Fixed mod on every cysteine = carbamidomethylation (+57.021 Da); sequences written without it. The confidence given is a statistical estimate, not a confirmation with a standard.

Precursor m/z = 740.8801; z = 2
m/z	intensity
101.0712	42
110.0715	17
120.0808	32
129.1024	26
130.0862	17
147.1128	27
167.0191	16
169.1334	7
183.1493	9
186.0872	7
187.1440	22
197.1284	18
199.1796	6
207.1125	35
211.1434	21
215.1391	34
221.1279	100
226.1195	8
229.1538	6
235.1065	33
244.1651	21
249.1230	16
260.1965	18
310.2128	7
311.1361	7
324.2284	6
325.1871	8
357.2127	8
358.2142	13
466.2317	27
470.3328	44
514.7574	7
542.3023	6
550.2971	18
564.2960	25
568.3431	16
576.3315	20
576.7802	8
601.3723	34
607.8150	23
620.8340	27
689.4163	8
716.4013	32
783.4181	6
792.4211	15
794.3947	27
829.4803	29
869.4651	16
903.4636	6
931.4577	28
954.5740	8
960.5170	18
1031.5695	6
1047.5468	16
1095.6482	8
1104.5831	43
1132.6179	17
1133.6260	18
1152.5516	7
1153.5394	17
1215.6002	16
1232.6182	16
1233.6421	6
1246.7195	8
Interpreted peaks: y1 +K (147.1128) | y2 +L (260.1965) | y4 +PL (470.3328) | y5 +M (601.3723) | y6 +D (716.4013) | y7 +I (829.4803) | y8 +M (960.5170) | y9 +S (1047.5468) | y10 +G (1104.5831) | y11 +Q (1232.6182) | b2 +TF (249.1230) | y1-18 (129.1024) | y1-17 (130.0862) | y11-17 (1215.6002) | y11-18(2+) (607.8150) | a2 (221.1279) | internal PLL (324.2284) | imm(Q) (101.0712) | imm(F) (120.0808)
Rank 1: TFQGSMIDMPLLK
Est. probability: 99%
Other candidates: none in contention
Modified residues: none | Elemental formula: C66H109N15O19S2 | Calculated mass: 1479.7466 Da | Matched intensity: 46% | Protein: Citramalyl-CoA lyase, mitochondrial (CLYBL, Q8N0X4) | Taxon: Homo sapiens | Neutral mass: 1479.746 Da | Residues the ladder does not order: T1-F2, P10-L11

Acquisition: Sample species: Homo sapiens. Recorded for this sample: method: Q Exactive, LC-MS/MS. The peptide ions were fragmented by HCD.